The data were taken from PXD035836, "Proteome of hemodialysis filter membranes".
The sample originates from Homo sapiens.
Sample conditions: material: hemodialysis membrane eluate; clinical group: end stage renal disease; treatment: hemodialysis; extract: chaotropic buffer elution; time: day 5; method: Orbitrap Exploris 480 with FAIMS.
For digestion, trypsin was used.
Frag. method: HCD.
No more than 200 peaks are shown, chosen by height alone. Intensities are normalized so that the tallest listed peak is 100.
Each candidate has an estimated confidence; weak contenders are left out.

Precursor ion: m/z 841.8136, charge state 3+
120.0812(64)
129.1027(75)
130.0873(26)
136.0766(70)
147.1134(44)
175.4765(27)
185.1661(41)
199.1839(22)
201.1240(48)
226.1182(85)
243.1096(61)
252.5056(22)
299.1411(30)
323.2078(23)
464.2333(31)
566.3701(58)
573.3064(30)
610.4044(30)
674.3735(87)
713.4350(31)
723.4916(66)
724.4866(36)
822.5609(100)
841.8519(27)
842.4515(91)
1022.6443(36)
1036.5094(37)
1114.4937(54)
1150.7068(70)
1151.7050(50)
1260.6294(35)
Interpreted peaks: b7 at 822.56 | y6 at 674.37 | y1-H2O at 129.10 | b11 at 1150.71 | b6 at 723.49 | internal-QN at 243.11 | b11+i at 1151.71 | y1 at 147.11 | b9 at 1022.64 | y11 at 1260.63 | y4 at 464.23 | y10^2 at 573.31 | b5 at 610.40 | y1-NH3 at 130.09
Proposed sequence: RLNIIIVAEGAIDTQNKPITSEK (highly likely, 90%)
Formula: C110H191N31O36
Matched intensity: 49%
Backbone bonds with an ion: 10 of 22
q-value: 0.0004
Precursor neutral mass: 2522.419 Da
Order not shown by the fragments: R1-I5, A8-E9, G10-A11, T14-K17, P18-I19, T20-E22